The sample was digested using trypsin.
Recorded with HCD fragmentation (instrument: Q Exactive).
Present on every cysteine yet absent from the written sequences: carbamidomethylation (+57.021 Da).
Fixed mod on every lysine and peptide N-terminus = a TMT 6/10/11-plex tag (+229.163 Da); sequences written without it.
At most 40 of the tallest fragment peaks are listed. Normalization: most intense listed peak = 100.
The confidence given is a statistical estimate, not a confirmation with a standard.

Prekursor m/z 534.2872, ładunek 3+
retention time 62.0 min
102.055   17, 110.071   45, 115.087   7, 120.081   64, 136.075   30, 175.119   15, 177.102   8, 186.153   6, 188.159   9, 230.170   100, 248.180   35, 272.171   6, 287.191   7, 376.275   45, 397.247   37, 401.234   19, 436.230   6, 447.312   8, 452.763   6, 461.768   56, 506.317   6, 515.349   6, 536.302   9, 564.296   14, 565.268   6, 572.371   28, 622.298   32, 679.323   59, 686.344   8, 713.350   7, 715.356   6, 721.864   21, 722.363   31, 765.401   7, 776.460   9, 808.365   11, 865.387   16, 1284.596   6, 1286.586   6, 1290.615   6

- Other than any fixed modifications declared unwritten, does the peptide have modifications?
  No reportable modification.

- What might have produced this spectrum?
  GNYDEGFGRK
Assignment confidence: 99%

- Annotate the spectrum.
  E immonium	102.06
F immonium	120.08
Y immonium	136.08
tag ion	230.17
b1	287.19
y1	376.28
y5++	397.25
b2	401.23
y6-H2O++	452.76
y6++	461.77
y2-NH3	515.35
a3	536.30
b3	564.30
y3-NH3	572.37
b4	679.32
y5-NH3	776.46
b5	808.37
b6	865.39

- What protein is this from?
  LIM domain-containing protein 2 (Limd2, Q8BGB5), residues 101 to 110.

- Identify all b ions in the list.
  b1, b2, b3, b4, b5 and b6.

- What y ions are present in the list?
  y1, y5 and y6.